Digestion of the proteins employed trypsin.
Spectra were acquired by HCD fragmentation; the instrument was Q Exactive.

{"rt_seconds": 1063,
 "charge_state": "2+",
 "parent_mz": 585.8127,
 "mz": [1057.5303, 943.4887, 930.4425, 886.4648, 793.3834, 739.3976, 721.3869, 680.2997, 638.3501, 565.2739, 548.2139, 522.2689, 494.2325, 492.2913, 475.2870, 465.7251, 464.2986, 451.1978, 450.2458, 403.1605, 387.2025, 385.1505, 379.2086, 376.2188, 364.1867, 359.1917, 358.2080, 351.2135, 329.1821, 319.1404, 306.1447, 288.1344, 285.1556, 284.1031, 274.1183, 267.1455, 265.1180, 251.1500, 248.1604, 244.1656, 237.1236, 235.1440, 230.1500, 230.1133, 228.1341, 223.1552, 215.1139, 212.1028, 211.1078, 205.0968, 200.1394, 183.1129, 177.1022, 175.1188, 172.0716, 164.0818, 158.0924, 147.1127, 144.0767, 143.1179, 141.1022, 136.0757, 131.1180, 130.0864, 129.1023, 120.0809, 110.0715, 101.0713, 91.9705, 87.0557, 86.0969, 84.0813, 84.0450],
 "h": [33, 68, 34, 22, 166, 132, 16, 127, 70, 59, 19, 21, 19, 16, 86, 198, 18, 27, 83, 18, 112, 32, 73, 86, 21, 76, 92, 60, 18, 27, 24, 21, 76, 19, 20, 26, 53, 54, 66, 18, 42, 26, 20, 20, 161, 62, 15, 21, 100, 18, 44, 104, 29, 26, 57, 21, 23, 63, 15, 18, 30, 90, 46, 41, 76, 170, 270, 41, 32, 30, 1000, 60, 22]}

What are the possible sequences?
1. INGFTYVQTK, probability 99%

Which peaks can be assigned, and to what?
| m/z | ion |
|---|---|
| 84.0450 | imm. Q-NH3 |
| 84.0813 | imm. K-NH3 |
| 86.0969 | imm. L/I |
| 87.0557 | imm. N |
| 101.0713 | imm. Q |
| 120.0809 | imm. F |
| 129.1023 | y1-H2O |
| 130.0864 | y1-NH3 |
| 136.0757 | imm. Y |
| 144.0767 | NG-CO internal |
| 147.1127 | y1 |
| 172.0716 | NG internal |
| 177.1022 | GF-CO internal |
| 200.1394 | a2 |
| 205.0968 | GF internal |
| 211.1078 | b2-NH3 |
| 212.1028 | QT-H2O internal |
| 228.1341 | b2 |
| 230.1133 | QT internal |
| 230.1500 | y2-H2O |
| 237.1236 | TY-CO internal |
| 248.1604 | y2 |
| 265.1180 | TY internal |
| 267.1455 | b3-H2O |
| 285.1556 | b3 |
| 288.1344 | GFT-H2O internal |
| 306.1447 | GFT internal |
| 319.1404 | NGF internal |
| 329.1821 | VQT internal |
| 358.2080 | y3-H2O |
| 359.1917 | y3-NH3 |
| 364.1867 | TYV internal |
| 376.2188 | y3 |
| 475.2870 | y4 |
| 638.3501 | y5 |
| 721.3869 | y6-H2O |
| 739.3976 | y6 |
| 886.4648 | y7 |
| 943.4887 | y8 |
| 1057.5303 | y9 |

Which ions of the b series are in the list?
b2 and b3.

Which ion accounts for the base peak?
Assignment for m/z 86.0969: imm. L/I, i.e. the immonium ion of leucine or isoleucine.

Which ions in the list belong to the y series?
y1, y2, y3, y4, y5, y6, y7, y8 and y9.

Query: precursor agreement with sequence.
The theoretical value, m/z 585.8113, yields a relative error of +2.4 ppm.